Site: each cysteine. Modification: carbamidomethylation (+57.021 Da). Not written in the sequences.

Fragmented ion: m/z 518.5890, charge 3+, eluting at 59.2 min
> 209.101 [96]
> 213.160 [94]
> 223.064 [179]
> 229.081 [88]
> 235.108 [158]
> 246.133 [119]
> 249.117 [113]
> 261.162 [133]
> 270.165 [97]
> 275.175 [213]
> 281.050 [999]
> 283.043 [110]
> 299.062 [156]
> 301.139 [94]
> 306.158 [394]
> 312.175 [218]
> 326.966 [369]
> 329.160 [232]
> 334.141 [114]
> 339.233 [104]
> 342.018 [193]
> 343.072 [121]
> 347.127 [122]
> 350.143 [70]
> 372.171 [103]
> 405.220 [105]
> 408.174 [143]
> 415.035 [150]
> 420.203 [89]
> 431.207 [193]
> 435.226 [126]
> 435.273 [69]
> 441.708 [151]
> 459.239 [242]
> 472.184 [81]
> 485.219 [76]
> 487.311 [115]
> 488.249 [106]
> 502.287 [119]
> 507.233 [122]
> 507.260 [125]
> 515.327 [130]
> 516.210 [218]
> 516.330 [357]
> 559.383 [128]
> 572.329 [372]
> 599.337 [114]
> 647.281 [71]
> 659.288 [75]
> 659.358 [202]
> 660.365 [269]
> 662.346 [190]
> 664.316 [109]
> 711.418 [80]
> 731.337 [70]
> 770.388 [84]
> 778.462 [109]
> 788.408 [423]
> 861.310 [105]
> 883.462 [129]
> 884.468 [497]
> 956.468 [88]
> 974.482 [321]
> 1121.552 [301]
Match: FSTPFWESIFHR
Probability correct: 99%
Mass error: -0.7 ppm
Matched intensity: 24%
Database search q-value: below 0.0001
Observed mass: 1552.745 Da
Identified fragments: y6+ (788.408), y4+ (572.329), y7+ (974.482), y8+ (1121.552), y3+ (459.239), y2+ (312.175), y5+ (659.358), internal PFW (431.207), b2+ (235.108), y7-H2O+ (956.468), y6-H2O+ (770.388), internal PFWES (647.281)

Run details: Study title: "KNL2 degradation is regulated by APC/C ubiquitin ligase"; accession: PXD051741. Sampled organism(s): Arabidopsis thaliana. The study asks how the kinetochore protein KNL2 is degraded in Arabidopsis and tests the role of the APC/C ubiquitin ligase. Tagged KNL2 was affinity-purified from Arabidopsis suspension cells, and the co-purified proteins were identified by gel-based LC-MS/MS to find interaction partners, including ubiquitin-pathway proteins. Experimental condition: extract: IgG bead affinity purification, in-gel tryptic digest. The proteins had been digested by trypsin. Acquisition was done on maXis.